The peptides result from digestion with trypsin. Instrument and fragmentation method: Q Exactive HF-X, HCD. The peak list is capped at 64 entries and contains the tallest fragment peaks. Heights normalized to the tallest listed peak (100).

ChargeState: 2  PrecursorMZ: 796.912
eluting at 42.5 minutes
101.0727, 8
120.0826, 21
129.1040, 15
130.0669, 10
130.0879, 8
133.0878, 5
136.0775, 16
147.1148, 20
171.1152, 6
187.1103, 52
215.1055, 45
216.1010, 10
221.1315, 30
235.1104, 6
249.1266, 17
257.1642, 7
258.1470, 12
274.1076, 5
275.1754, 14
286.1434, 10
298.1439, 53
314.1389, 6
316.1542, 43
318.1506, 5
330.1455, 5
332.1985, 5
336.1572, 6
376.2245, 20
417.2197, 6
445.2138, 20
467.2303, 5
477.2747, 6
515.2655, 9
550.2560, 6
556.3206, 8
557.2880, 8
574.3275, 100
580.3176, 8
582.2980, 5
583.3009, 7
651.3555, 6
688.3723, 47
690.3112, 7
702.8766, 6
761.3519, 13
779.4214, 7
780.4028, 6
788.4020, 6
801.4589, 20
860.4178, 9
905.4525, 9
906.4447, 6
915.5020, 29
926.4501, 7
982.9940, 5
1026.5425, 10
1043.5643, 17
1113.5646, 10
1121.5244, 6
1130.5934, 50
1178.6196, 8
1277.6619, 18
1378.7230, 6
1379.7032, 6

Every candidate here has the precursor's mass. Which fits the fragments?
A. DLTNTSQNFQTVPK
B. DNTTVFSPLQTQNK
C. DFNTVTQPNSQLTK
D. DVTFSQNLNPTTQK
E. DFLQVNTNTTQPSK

Answer D: DVTFSQNLNPTTQK.

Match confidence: 99%
Ion assignments:
| m/z | ion |
|---|---|
| 101.0727 | imm Q |
| 120.0826 | imm F |
| 129.1040 | y1-H2O |
| 130.0879 | y1-NH3 |
| 147.1148 | y1 |
| 187.1103 | a2 |
| 215.1055 | b2 |
| 216.1010 | internal-SQ |
| 221.1315 | internal-TF-CO |
| 235.1104 | internal-FS |
| 249.1266 | internal-TF |
| 257.1642 | y2-H2O |
| 258.1470 | y2-NH3 |
| 275.1754 | y2 |
| 298.1439 | b3-H2O |
| 316.1542 | b3 |
| 318.1506 | internal-TFS-H2O |
| 330.1455 | internal-SQN |
| 336.1572 | internal-TFS |
| 376.2245 | y3 |
| 445.2138 | b4-H2O |
| 477.2747 | y4 |
| 550.2560 | b5 |
| 556.3206 | y5-H2O |
| 557.2880 | y10-NH3^2 |
| 574.3275 | y5 |
| 688.3723 | y6 |
| 788.4020 | precursor-NH3^2 |
| 801.4589 | y7 |
| 905.4525 | b8 |
| 915.5020 | y8 |
| 1026.5425 | y9-NH3 |
| 1043.5643 | y9 |
| 1113.5646 | y10-NH3 |
| 1130.5934 | y10 |
| 1277.6619 | y11 |
| 1378.7230 | y12 |